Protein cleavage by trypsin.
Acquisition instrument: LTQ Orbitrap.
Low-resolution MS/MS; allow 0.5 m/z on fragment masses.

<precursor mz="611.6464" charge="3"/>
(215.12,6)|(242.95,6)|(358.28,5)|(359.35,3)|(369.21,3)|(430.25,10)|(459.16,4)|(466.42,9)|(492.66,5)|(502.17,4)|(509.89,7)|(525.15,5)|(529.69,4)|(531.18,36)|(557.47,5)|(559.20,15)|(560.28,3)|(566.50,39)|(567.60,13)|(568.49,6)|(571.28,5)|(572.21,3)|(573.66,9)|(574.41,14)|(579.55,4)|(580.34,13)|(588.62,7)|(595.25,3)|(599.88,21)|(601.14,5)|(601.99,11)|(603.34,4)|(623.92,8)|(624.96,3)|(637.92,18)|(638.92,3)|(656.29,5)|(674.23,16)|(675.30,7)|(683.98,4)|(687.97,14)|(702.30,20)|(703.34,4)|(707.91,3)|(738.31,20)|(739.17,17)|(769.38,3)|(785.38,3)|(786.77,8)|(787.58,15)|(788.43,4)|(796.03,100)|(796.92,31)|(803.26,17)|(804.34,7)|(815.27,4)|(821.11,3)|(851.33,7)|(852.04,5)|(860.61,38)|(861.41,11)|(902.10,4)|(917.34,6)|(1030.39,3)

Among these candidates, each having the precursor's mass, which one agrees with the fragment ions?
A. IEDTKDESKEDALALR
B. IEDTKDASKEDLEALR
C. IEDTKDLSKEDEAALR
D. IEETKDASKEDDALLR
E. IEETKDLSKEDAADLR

C, namely IEDTKDLSKEDEAALR. b and y ions matched in the spectrum: 14 for A, 15 for B, 22 for C, 11 for D and 8 for E.

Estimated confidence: secure
Annotation: 215.12 is a2, 242.95 is b2, 430.25 is y4, 459.16 is b4, 466.42 is y8++, 531.18 is y14+++, 559.20 is y5, 560.28 is y5 iso1, 566.50 is y10++, 580.34 is b10++, 623.92 is y11++, 637.92 is b11++, 656.29 is y6-H2O, 674.23 is y6, 675.30 is y6 iso1, 687.97 is y12++, 702.30 is b6 or b12++, 738.31 is y13++ or b13++, 785.38 is y7-H2O, 786.77 is y14-H2O++, 796.03 is y14++, 803.26 is y7, 804.34 is y7 iso1, 815.27 is b7, 860.61 is y15++, 1030.39 is b9